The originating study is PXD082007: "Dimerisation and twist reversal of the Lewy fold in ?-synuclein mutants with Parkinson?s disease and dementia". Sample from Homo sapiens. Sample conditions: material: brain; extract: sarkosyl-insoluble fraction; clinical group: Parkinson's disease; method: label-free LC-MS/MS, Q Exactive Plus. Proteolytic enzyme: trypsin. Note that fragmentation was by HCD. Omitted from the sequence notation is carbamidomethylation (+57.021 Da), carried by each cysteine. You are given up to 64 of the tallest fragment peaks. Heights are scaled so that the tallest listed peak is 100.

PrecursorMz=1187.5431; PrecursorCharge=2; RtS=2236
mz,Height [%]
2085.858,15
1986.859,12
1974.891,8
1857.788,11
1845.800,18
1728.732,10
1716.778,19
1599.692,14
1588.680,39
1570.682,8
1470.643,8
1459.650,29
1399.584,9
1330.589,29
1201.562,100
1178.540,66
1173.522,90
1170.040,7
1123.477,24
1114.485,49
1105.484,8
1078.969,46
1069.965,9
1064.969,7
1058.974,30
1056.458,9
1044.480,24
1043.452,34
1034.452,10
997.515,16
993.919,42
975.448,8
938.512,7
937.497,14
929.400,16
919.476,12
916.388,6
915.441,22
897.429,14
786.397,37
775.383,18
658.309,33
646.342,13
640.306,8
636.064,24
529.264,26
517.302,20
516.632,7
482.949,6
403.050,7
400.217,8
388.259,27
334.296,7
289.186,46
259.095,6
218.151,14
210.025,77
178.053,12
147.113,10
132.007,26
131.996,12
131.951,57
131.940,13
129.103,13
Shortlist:
#1 KEAAEEKEEEPEAEEEEVAAK	confident, 99%
Modified residues: none
Elemental formula: C98H156N24O44
Error: +0.4 ppm
Matched intensity: 76%
Backbone bonds with an ion: 18 of 20
Protein's organism: Homo sapiens
Neutral mass: 2373.072 Da
Peak labels: y1 (147.11), y2 (218.15), y3 (289.19), y4 (388.26), y5 (517.30), y6 (646.34), y7 (775.38), y9 (975.45), y11 (1201.56), y12 (1330.59), y13 (1459.65), y14 (1588.68), y15 (1716.78), y16 (1845.80), y17 (1974.89), y19++ (1058.97), y20++ (1123.48), b4 (400.22), b5 (529.26), b6 (658.31), b7 (786.40), b8 (915.44), b9 (1044.48), b10 (1173.52), b13 (1470.64), b14 (1599.69), b15 (1728.73), b16 (1857.79), b16++ (929.40), b17 (1986.86), b17++ (993.92), b18 (2085.86), b18++ (1043.45), b19++ (1078.97), b20++ (1114.49), y1-H2O (129.10), y14-H2O (1570.68), b6-H2O (640.31), b8-H2O (897.43), b18-H2O++ (1034.45), b19-H2O++ (1069.97), b20-H2O++ (1105.48), p-H2O++ (1178.54)